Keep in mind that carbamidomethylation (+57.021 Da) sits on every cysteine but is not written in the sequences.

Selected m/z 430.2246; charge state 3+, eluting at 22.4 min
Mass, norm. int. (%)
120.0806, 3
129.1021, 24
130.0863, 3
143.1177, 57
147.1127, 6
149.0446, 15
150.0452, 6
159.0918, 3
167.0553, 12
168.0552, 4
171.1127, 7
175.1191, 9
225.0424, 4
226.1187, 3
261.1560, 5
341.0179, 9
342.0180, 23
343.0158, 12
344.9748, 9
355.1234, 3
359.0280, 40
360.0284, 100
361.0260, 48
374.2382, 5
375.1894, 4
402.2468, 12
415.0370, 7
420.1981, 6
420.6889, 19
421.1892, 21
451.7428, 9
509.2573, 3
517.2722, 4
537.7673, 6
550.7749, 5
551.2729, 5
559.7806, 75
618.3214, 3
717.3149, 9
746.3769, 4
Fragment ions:
- y1+ +R, 175.1191
- y3+ +IN, 402.2468
- y4+ +D, 517.2722
- y5+ +T, 618.3214
- y7+ +GA, 746.3769
- y8++ +R, 451.7428
- y9++ +D, 509.2573
- y10++ +T, 559.7806
- b2+ +GI, 171.1127
- y10-H2O++, 550.7749
- y10-NH3++, 551.2729
- a2+, 143.1177
Candidates:
* GITDRGATDINR - confident
Modified residues: none; Formula: C51H89N19O20; Calculated monoisotopic mass: 1287.6531 Da; Mass error: -0.9 ppm; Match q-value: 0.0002; Taxon: Dicentrarchus labrax

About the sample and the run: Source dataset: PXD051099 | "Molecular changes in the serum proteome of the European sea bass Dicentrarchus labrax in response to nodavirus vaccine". This one is from Dicentrarchus labrax. The sample: material: blood serum. The protease here was trypsin. The data come from Orbitrap Exploris 480.